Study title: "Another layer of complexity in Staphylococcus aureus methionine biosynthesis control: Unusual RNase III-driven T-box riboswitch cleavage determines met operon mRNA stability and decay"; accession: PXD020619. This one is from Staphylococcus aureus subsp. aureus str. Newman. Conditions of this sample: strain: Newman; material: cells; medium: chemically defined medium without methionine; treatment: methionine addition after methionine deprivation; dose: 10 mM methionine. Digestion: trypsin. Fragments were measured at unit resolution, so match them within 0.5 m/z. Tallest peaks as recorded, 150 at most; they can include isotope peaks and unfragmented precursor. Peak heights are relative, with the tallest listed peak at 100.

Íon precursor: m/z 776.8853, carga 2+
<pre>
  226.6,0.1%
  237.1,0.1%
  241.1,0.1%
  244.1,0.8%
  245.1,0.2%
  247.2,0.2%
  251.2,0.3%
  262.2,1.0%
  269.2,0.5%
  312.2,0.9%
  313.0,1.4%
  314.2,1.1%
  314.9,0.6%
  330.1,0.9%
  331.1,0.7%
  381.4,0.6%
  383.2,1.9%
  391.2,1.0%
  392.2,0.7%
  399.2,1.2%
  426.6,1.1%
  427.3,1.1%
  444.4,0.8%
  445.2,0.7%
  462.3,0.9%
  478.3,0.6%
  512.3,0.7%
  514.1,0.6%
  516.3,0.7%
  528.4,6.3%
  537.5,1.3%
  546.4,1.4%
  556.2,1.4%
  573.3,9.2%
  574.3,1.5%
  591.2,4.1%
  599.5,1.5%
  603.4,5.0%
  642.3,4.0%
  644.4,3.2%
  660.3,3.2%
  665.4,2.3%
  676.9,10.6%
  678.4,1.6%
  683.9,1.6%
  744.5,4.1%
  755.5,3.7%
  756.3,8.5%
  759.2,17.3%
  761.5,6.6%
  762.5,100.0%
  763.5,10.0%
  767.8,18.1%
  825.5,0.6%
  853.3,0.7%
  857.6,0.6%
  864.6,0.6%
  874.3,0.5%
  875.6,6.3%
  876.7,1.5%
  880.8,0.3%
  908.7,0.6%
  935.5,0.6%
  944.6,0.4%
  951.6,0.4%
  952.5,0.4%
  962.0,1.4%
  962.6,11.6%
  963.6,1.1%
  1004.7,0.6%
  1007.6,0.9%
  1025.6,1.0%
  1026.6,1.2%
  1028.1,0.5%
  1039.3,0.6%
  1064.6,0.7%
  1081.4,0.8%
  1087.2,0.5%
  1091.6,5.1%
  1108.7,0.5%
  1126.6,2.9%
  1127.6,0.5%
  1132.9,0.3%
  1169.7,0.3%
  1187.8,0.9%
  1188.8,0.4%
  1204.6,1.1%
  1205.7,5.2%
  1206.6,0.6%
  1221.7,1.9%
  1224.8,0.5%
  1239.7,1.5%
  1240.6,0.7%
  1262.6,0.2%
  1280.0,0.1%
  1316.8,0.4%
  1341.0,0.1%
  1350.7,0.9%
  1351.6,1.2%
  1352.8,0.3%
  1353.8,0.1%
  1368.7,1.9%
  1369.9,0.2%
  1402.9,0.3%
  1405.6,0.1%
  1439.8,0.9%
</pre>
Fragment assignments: y4 = 528.4, y5 +H = 665.4, y6 +P = 762.5, y7 +I = 875.6, y8 +S = 962.6, y9 +E = 1091.6, y10 +N = 1205.7, y10(2+) = 603.4, y11(2+) +F = 676.9, b5 = 591.2, b10 = 1126.6, y6-H2O = 744.5, b5-H2O = 573.3, b6-H2O = 660.3, prec-H2O(2+) = 767.8, y6 isotope = 763.5, y7 isotope = 876.7, y8 isotope = 963.6, b10 isotope = 1127.6, y10 isotope = 1206.6
Matches:
* EAFNESIPHTIER(+10.01) [50%]
* EAFNESIPHTLER(+10.01) [50%]
The sequence fits with Ile and with Leu.
Neutral mass: 1551.756 Da